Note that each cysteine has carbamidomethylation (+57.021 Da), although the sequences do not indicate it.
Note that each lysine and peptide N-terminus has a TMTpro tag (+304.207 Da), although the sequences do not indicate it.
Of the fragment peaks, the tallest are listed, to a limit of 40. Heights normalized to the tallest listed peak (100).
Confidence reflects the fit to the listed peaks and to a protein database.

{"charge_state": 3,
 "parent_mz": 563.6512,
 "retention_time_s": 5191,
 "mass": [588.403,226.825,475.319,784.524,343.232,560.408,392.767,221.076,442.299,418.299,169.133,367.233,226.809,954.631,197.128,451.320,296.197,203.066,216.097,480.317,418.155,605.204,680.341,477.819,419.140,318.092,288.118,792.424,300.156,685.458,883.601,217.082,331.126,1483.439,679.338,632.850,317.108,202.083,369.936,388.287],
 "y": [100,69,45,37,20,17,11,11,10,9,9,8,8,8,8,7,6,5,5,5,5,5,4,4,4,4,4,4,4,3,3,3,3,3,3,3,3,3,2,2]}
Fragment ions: y2 (221.076), b1 (418.299), b2 (475.319), b3 (588.403), b4 (685.458), b5 (784.524), b6 (883.601), b7 (954.631), y2-H2O (203.066), y3-H2O (317.108), y3-NH3 (318.092), y4-H2O (418.155), y4-NH3 (419.140), y6-NH3 (605.204), a3 (560.408), int PV-CO (169.133), int PV (197.128), int NS (202.083), int TN (216.097), int DT (217.082), int ADT (288.118), int PVV (296.197), int IAD (300.156), int DTN (331.126), int GIPV (367.233), int PVVAI (480.317)
ID: LGIPVVAIADTNSD - near certain
Modified residues: only the fixed ones; Elemental formula: C68[13C]7H126N16[15N]2O25; Organism: Bdellovibrio bacteriovorus; Neutral mass: 1687.932 Da; Residues the ladder does not order: I8-N12, S13-D14

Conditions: Proteins were subjected to digestion with trypsin. Measured on Orbitrap Fusion Lumos.